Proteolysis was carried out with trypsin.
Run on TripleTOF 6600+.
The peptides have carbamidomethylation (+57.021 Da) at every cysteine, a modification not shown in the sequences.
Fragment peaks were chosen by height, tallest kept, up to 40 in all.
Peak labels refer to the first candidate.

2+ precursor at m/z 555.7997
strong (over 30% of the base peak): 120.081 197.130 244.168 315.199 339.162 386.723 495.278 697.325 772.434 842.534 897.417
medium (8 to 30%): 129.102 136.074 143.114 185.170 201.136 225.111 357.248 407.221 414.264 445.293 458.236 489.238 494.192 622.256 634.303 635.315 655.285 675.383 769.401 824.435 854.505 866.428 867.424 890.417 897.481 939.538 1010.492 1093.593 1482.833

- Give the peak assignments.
  244.168 = y2 +PK | 315.199 = y3 +A | 414.264 = y4 +V | 675.383 = y6 +NF | 772.434 = y7 +P | 386.723 = y7^2 | 339.162 = b3 +(-17.03)-QLN | 697.325 = b6 +PNF | 867.424 = b8 +VA | 129.102 = y1-18 | 197.130 = a2 | 458.236 = int. PNFV | 120.081 = F immonium

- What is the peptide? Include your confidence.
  {"(-17.03)-QLNPNFVAPK": "99%"}

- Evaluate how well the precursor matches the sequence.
  Error -1.9 ppm vs. calculated m/z 555.8007.